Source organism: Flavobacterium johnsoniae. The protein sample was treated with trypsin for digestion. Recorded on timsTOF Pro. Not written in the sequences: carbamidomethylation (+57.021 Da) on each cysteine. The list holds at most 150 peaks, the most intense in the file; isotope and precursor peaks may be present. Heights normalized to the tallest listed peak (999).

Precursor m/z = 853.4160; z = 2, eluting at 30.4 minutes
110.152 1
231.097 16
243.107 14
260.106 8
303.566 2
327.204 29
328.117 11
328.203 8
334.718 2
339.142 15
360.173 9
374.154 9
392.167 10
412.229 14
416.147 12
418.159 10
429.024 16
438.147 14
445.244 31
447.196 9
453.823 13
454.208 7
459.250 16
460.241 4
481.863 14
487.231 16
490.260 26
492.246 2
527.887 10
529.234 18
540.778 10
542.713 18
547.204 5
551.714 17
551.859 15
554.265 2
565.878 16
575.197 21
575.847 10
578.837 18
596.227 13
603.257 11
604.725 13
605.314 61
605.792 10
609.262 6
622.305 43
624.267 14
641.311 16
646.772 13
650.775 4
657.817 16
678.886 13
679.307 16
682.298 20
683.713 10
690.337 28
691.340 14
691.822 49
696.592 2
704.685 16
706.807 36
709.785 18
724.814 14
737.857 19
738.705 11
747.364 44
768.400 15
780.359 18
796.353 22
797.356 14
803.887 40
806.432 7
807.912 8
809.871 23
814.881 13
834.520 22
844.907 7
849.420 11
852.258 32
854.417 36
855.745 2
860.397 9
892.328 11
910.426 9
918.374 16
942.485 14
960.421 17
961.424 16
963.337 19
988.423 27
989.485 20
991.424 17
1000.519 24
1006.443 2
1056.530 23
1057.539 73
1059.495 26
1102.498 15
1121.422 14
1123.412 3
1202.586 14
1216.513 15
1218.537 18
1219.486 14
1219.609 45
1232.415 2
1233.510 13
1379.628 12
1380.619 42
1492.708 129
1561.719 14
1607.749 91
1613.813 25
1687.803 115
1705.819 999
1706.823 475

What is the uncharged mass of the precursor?
A neutral mass of 1704.817 Da follows from (m/z − 1.00728) × 2.

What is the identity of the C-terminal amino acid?
K = lysine.

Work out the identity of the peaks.
y5: 605.314
y8 +HSI: 942.485
y10 +GG: 1056.530
y11 +Y: 1219.609
y12 +C: 1379.628
y13 +I: 1492.708
y14(2+) +N: 803.887
b3 +VNI: 327.204
b4 +C: 487.231
b9: 988.423
b14(2+): 780.359
y11-NH3: 1202.586
y13-H2O(2+): 737.857
b12-NH3(2+): 650.775
parent-NH3(2+): 844.907
parent: 1705.819
parent isotope: 1706.823

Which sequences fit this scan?
1. VNICYGGHSIDTEIK (prob. 99%)

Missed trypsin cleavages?
It has none.

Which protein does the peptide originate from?
Superfamily II DNA and RNA helicase (SAMN05444388_10423, A0A1M5M293), residues 93 to 107.